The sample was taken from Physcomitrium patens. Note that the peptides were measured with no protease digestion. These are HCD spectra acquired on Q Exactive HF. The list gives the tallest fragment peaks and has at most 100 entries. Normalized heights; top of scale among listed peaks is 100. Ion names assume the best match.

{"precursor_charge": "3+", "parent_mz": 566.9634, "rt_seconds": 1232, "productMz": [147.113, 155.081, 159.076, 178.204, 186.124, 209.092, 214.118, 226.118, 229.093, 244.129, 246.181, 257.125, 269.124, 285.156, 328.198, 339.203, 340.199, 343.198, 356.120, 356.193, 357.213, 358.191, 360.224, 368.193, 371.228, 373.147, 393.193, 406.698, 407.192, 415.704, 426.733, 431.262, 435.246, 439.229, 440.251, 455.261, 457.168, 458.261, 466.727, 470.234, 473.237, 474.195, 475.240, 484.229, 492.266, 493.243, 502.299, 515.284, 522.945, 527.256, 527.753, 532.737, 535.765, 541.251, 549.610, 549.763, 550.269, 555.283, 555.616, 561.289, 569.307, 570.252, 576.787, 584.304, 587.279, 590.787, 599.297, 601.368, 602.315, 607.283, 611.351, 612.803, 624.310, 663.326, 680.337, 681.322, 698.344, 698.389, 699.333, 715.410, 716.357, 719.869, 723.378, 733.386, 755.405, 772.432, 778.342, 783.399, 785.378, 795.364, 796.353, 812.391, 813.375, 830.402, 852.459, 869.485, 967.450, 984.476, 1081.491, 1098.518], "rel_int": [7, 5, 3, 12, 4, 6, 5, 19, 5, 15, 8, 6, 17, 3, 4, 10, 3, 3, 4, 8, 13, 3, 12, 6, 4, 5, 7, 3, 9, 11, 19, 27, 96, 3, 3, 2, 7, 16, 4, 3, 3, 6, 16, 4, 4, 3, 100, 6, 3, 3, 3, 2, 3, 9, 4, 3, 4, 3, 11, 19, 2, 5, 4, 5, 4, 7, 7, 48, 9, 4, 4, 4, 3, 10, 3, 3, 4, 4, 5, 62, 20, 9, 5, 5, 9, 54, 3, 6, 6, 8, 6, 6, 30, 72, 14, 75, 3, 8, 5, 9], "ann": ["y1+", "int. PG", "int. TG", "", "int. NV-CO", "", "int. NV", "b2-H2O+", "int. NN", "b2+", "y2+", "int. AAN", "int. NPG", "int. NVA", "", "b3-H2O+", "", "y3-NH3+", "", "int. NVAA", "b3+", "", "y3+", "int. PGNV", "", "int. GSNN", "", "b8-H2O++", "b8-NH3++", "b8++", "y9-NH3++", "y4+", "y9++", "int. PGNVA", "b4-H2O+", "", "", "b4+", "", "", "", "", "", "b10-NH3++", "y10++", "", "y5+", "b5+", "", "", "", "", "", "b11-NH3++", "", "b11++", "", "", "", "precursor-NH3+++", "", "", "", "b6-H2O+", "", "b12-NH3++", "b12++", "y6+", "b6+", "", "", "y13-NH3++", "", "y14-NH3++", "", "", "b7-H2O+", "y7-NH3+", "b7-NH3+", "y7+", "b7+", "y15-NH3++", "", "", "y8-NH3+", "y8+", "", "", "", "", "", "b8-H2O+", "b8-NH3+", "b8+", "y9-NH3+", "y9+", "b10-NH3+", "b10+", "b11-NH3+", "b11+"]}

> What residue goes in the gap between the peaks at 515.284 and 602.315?
The residue mass of serine (S) is 87.032, which matches the gap of 87.031.

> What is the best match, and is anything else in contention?
DKLTGSNNPGNVAANVK
Confidence: confident, 99%
Competing matches: none in contention

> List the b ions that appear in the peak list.
b2, b3, b4, b5, b6, b7, b8, b10, b11 and b12.

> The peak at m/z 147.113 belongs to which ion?
The peak at m/z 147.113 is the ion y1+, which here means the last residue (K), charge 1+.